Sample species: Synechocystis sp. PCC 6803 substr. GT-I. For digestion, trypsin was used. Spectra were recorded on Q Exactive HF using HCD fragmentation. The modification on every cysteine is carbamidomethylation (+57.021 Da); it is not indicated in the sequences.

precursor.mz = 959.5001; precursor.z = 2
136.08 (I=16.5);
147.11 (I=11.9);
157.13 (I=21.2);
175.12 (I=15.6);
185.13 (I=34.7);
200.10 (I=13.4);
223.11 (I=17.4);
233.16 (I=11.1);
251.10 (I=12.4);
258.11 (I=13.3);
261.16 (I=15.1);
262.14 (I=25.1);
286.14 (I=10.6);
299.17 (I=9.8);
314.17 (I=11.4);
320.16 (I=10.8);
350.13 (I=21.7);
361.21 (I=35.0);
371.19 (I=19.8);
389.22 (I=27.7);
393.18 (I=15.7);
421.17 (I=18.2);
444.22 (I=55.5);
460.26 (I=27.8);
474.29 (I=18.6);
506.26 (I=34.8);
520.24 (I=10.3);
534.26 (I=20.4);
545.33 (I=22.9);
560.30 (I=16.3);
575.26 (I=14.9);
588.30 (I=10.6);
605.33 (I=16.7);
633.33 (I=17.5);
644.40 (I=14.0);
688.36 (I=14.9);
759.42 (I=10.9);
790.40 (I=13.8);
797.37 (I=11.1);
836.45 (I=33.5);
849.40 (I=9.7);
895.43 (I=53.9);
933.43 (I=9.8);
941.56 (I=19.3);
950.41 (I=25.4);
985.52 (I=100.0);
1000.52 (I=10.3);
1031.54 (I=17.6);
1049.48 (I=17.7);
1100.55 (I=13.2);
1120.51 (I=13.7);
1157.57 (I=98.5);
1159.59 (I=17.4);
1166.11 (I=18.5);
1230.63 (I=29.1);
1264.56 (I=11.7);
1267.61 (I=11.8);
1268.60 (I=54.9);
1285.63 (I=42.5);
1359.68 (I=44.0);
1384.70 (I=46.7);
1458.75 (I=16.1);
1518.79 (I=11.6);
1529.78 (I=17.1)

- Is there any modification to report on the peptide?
  No modifications to list.

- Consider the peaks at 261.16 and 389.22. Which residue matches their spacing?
  Between the peaks lies a gap of 128.06, matching glutamine (Q), for which the residue mass is 128.06.

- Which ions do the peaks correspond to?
    147.11 y1
  560.30 y5
  1031.54 y9
  1159.59 y10
  1359.68 y12
  1458.75 y13
  1529.78 y14
  261.16 b2
  389.22 b3
  460.26 b4
  688.36 b6
  1230.63 b11
  233.16 a2

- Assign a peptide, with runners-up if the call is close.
  FLQAVEAQTEIQANVEK
Chance of being right: 99%
Runners-up: none close

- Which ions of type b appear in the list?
  b2, b3, b4, b6 and b11.

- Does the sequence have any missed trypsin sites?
  No missed sites.

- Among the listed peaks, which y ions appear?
  y1, y5, y9, y10, y12, y13 and y14.